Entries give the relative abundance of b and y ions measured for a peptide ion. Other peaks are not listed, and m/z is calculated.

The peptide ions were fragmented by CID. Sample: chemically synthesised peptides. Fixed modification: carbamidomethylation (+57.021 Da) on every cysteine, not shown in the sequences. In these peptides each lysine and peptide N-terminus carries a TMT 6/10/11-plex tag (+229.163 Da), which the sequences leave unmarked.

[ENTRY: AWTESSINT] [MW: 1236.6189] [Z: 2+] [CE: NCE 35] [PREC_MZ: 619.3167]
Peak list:
    234.108/0.274 y2
    347.193/0.032 y3
    434.225/0.032 y4
    487.287/0.048 b2
    521.257/0.081 y5
    588.334/0.226 b3
    650.299/0.032 y6
    717.377/0.161 b4
    751.347/0.048 y7
    804.409/0.113 b5
    891.441/0.290 b6
    1004.525/1.000 b7
    1118.568/0.016 b8

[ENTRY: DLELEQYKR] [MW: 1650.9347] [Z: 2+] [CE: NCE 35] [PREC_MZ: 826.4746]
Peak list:
    345.197/0.100 b1
    412.253/0.010 y4++
    458.281/0.050 b2
    532.377/0.030 y2
    533.316/0.100 y6++
    587.324/0.200 b3
    597.838/0.030 y7++
    654.380/1.000 y8++
    695.440/0.020 y3
    700.408/0.090 b4
    739.419/0.090 b8++
    952.541/0.050 y5
    957.509/0.040 b6
    1065.625/0.150 y6
    1120.572/0.010 b7
    1194.668/0.050 y7
    1307.752/0.090 y8
    1477.830/0.090 b8

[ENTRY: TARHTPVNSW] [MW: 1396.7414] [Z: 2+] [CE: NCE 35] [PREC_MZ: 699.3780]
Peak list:
    292.129/0.030 y2
    331.218/0.076 b1
    398.735/0.030 b5++
    402.255/0.061 b2
    406.172/0.121 y3
    447.261/0.030 b6++
    496.796/0.303 b7++
    498.754/0.030 y8++
    505.241/0.045 y4
    534.273/0.045 y9++
    553.817/1.000 b8++
    558.356/0.197 b3
    597.333/0.697 b9++
    602.293/0.500 y5
    703.341/0.015 y6
    796.463/0.348 b5
    840.400/0.076 y7
    992.584/0.121 b7
    996.501/0.076 y8
    1067.538/0.076 y9
    1106.627/0.061 b8

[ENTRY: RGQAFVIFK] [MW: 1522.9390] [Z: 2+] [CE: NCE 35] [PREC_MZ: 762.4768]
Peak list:
    368.252/0.010 y4++
    376.276/0.720 y1
    386.271/0.360 b1
    395.232/0.030 b5++
    443.293/0.050 b2
    444.766/0.050 b6++
    477.305/0.030 y6++
    501.308/0.100 b7++
    523.344/1.000 y2
    569.845/0.150 y8++
    571.351/0.140 b3
    574.843/0.090 b8++
    636.428/0.630 y3
    642.388/0.130 b4
    735.497/0.240 y4
    789.457/0.130 b5
    882.565/0.210 y5
    888.525/0.410 b6
    953.602/0.170 y6
    1001.609/0.550 b7
    1081.661/0.090 y7
    1138.682/0.870 y8
    1148.678/0.550 b8

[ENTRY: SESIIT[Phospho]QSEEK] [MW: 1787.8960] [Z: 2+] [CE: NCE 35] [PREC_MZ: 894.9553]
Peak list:
    317.202/0.090 b1
    376.276/1.000 y1
    446.245/0.340 b2
    505.318/0.790 y2
    533.277/0.110 b3
    572.278/0.030 y7++
    628.820/0.030 y8++
    634.361/0.280 y3
    646.361/0.170 b4
    672.336/0.070 y9++
    721.393/0.230 y4
    736.858/0.060 y10++
    759.445/0.300 b5
    849.452/0.490 y5
    940.459/0.050 b6
    1030.466/0.090 y6
    1068.518/0.050 b7
    1143.550/0.060 y7
    1155.550/0.150 b8
    1256.634/0.060 y8
    1284.592/0.450 b9
    1343.666/0.090 y9
    1413.635/0.570 b10
    1472.708/0.090 y10

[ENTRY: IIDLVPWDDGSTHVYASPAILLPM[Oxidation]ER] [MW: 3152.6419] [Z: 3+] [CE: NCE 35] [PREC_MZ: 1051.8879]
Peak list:
    343.254/0.086 b1
    444.255/0.017 y7++
    456.338/0.069 b2
    528.299/0.034 y9++
    548.250/0.172 y4
    571.365/0.500 b3
    661.334/0.121 y5
    684.449/0.310 b4
    688.866/0.086 y12++
    738.400/0.017 y13++
    774.418/0.172 y6
    783.518/1.000 b5
    806.929/0.086 y14++
    839.936/0.793 b13++
    857.453/0.052 y15++
    880.570/0.138 b6
    887.502/0.121 y7
    889.470/0.965 b14++
    900.969/0.052 y16++
    929.480/0.276 y17++
    958.539/0.103 y8
    971.001/0.345 b15++
    986.993/0.190 y18++
    1006.520/0.552 b16++
    1055.592/0.121 y9
    1066.650/0.052 b7
    1098.562/0.034 b18++
    1134.081/0.121 b19++
    1137.547/0.052 y20++
    1142.624/0.396 y10
    1181.677/0.241 b8
    1186.073/0.172 y21++
    1190.623/0.155 b20++
    1213.661/0.328 y11
    1235.607/0.034 y22++
    1247.165/0.155 b21++
    1292.149/0.103 y23++
    1296.704/0.310 b9
    1303.707/0.293 b22++
    1349.663/0.034 y24++
    1353.725/0.034 b10
    1376.724/0.707 y12
    1406.205/0.086 y25++
    1425.751/0.034 b24++
    1440.757/0.086 b11
    1475.793/0.190 y13
    1490.272/0.017 b25++
    1541.805/0.172 b12
    1612.852/0.052 y14